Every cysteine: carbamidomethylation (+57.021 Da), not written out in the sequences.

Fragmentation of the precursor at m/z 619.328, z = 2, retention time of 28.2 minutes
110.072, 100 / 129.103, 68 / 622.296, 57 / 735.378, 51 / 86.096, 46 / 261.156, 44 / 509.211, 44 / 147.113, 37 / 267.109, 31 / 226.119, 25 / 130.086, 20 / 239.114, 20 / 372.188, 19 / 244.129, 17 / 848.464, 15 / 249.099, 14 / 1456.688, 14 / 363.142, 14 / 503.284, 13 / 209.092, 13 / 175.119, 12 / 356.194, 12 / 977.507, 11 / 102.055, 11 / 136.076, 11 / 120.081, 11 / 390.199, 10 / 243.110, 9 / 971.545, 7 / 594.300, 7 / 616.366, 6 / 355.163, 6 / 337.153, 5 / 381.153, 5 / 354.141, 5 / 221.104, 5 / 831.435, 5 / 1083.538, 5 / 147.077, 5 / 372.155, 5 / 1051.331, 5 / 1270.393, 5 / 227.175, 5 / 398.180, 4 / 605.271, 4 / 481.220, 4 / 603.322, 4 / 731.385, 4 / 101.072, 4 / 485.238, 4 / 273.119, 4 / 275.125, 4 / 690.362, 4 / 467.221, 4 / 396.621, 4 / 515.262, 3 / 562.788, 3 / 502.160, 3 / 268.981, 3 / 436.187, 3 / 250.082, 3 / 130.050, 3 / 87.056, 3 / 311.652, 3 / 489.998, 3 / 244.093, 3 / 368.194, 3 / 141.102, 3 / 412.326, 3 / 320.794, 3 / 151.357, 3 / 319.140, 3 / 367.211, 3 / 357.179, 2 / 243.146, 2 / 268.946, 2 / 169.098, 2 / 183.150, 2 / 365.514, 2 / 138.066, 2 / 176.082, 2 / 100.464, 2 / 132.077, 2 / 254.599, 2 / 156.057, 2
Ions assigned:
m/z 147.113: y1 +K
m/z 261.156: y2 +N
m/z 390.199: y3 +E
m/z 503.284: y4 +L
m/z 616.366: y5 +L
m/z 971.545: y8 +NQL
m/z 267.109: b2 +HE
m/z 381.153: b3 +N
m/z 509.211: b4 +Q
m/z 622.296: b5 +L
m/z 311.652: b5++
m/z 735.378: b6 +L
m/z 368.194: b6++
m/z 848.464: b7 +L
m/z 977.507: b8 +E
m/z 129.103: y1-H2O
m/z 130.086: y1-NH3
m/z 243.146: y2-H2O
m/z 244.129: y2-NH3
m/z 372.188: y3-H2O
m/z 249.099: b2-H2O
m/z 363.142: b3-H2O
m/z 605.271: b5-NH3
m/z 831.435: b7-NH3
m/z 239.114: a2
m/z 481.220: a4
m/z 594.300: a5
m/z 227.175: internal-LL
m/z 243.110: internal-NQ
m/z 244.093: internal-EN
m/z 354.141: internal-ENQ-H2O
m/z 356.194: internal-NQL
m/z 357.179: internal-LEN
m/z 372.155: internal-ENQ
m/z 485.238: internal-ENQL
m/z 86.096: L/I immonium
m/z 87.056: N immonium
m/z 101.072: Q immonium
m/z 102.055: E immonium
m/z 110.072: H immonium
Suggested sequence: HENQLLLENK
P(correct): 0.90
PTMs: none | Cleavages seen: 8 of 9 | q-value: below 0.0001

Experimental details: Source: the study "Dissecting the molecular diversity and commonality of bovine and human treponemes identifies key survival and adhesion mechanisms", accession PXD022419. Sample conditions: organism: Treponema phagedenis; material: cell pellet. Cleaved with trypsin. Source instrument: Q Exactive.